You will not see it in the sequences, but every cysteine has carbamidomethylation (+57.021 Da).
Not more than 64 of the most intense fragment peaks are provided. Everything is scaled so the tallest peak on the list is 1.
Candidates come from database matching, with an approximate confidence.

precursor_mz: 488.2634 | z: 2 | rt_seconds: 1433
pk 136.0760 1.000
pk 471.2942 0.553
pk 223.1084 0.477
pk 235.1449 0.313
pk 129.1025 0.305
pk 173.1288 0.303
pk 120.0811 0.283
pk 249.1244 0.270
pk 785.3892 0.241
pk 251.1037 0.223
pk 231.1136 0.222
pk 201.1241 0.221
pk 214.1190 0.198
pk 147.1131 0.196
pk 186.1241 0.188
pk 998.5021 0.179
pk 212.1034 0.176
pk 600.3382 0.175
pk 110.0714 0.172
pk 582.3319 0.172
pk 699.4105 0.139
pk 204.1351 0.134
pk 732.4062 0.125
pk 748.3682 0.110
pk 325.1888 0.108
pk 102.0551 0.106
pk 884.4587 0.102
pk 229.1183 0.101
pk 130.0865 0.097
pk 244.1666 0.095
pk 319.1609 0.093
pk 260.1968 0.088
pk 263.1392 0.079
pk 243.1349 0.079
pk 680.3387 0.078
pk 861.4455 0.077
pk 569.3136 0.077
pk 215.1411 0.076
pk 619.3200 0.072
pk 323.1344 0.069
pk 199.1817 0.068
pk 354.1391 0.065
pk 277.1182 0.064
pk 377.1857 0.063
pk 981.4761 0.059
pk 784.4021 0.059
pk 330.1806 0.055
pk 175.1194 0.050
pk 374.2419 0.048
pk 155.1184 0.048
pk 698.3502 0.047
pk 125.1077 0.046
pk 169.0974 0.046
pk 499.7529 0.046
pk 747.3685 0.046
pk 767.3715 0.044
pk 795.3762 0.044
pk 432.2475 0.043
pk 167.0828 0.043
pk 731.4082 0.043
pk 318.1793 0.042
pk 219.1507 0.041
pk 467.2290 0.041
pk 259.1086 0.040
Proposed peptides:
#1 EFVEPNIK | 99%
Precursor neutral mass: 974.512 Da
Identified fragments: 102.0551 [a1] | 120.0811 [immonium F] | 129.1025 [y1-H2O] | 130.0865 [y1-NH3] | 147.1131 [y1] | 249.1244 [a2] | 259.1086 [b2-H2O] | 260.1968 [y2] | 277.1182 [b2] | 325.1888 [int PNI] | 374.2419 [y3] | 471.2942 [y4] | 582.3319 [y5-H2O] | 600.3382 [y5] | 699.4105 [y6]

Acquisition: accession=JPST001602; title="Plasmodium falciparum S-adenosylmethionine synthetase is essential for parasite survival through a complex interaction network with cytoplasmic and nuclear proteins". Sample details: organism: Plasmodium falciparum; strain: NF54; extract: streptavidin pull-down of biotinylated proteins; method: nanoLC-MS/MS Orbitrap Exploris 480 DDA positive mode. The proteins had been digested by trypsin. Fragmentation = HCD.